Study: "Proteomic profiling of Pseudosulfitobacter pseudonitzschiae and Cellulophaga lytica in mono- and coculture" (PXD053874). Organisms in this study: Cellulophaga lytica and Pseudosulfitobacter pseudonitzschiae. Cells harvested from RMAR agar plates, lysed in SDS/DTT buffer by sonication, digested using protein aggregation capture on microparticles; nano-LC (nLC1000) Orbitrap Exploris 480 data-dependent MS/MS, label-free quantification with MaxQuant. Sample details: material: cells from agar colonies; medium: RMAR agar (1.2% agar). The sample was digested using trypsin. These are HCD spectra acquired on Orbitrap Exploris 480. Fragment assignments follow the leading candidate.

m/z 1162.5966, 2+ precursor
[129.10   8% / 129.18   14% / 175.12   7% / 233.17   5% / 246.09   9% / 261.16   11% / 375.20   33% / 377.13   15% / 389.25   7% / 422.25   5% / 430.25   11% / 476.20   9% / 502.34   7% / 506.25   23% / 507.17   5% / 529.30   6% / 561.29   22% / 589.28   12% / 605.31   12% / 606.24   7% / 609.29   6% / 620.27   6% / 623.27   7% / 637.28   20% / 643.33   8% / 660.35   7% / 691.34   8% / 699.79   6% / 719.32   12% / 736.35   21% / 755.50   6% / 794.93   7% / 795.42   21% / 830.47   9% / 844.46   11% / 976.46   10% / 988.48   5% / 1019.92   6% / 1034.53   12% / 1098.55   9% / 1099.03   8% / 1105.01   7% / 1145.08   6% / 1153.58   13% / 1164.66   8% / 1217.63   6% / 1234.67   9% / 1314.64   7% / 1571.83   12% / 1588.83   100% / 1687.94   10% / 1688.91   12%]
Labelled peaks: 389.25 y3, 502.34 y4, 830.47 y7, 1234.67 y11, 1588.83 y14, 794.93 y14 2+, 844.46 y15 2+, 261.16 b2, 375.20 b3, 506.25 b4, 637.28 b5, 736.35 b6, 129.10 y1-H2O, 1571.83 y14-NH3, 620.27 b5-NH3, 719.32 b6-NH3, 233.17 a2, 609.29 a5, 1153.58 p-H2O 2+, 246.09 NM internal, 377.13 NMM internal, 476.20 NMMV internal
Peptide candidates:
* LFNMMVPEQAGYINDVLNKK, good, 90%
Modified residues: none
Explained intensity: 57%
Bonds covered: 9 of 19
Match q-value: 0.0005
Precursor neutral mass: 2323.179 Da